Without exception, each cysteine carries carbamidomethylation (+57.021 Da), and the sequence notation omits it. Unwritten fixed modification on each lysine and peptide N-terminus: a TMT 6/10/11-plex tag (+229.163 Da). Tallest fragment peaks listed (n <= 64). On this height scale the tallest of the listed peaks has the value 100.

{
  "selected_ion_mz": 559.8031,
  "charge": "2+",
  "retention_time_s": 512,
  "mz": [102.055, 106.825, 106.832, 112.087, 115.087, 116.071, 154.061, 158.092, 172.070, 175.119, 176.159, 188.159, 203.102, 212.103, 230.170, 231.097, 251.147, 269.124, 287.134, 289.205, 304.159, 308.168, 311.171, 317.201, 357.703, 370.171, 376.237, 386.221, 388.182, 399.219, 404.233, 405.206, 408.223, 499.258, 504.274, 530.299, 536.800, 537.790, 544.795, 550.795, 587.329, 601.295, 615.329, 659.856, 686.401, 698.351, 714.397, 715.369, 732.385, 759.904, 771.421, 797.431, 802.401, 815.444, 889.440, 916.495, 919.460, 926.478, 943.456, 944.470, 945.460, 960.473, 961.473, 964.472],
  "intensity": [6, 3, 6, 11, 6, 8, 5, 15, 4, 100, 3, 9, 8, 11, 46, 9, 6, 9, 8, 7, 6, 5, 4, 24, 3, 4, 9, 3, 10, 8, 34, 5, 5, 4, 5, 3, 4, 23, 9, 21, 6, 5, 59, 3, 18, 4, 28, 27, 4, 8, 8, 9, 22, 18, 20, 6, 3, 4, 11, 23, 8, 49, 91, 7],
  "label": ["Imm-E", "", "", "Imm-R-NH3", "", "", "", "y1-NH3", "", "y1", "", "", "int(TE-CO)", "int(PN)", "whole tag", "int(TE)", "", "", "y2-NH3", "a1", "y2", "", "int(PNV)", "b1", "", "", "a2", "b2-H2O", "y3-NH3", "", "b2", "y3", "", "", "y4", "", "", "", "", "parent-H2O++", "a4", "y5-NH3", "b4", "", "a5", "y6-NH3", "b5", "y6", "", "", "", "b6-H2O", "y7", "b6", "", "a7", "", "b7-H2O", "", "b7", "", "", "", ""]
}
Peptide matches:
#1 SSPNVTER, 99%
Precursor mass error: -1.2 ppm
Bonds covered: 6 of 7
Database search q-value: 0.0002
Order not shown by the fragments: P3-N4

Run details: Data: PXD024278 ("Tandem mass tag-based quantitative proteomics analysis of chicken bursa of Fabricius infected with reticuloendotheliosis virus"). The sample was obtained from Gallus gallus. Sample details: strain: specific-pathogen-free chicken; material: bursa of Fabricius; fraction: 5. The enzyme used for digestion was trypsin. Fragmentation was carried out by HCD, with Q Exactive Plus as the instrument.